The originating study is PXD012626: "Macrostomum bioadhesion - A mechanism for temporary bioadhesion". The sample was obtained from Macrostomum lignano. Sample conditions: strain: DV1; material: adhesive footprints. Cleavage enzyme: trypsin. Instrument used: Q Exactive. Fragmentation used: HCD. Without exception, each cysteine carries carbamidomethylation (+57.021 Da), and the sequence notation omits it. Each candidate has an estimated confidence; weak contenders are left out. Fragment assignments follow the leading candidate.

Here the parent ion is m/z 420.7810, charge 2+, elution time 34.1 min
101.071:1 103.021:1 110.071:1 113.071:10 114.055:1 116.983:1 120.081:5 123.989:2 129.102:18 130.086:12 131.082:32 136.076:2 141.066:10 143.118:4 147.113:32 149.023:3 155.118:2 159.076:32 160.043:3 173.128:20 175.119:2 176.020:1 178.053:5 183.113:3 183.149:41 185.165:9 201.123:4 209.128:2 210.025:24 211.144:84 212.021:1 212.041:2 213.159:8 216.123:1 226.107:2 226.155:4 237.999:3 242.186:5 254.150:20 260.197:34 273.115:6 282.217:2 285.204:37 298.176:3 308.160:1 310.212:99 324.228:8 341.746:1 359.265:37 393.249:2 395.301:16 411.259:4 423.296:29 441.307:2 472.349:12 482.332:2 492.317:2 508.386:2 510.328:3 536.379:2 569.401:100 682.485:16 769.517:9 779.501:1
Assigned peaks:
- y_1, 147.113
- y_2, 260.197
- y_3, 359.265
- y_4, 472.349
- y_5, 569.401
- y_5 2+, 285.204
- y_6, 682.485
- y_6 2+, 341.746
- y_7, 769.517
- b_2, 159.076
- y_1-H2O, 129.102
- y_1-NH3, 130.086
- y_2-H2O, 242.186
- b_2-H2O, 141.066
- b_3-H2O, 254.150
- a_2, 131.082
- internal SL-CO, 173.128
- internal SL-H2O, 183.113
- internal LP-CO, 183.149
- internal IV-CO, 185.165
- internal SL, 201.123
- internal LP, 211.144
- internal IV, 213.159
- internal SLP, 298.176
- internal PIV, 310.212
- internal LPI, 324.228
- internal SLPI, 411.259
- internal LPIV, 423.296
Shortlist:
1. ASLPIVIK - confident, 99%
PTMs: none | Explained intensity: 85% | Bonds covered: 7 of 7 | Neutral mass: 839.547 Da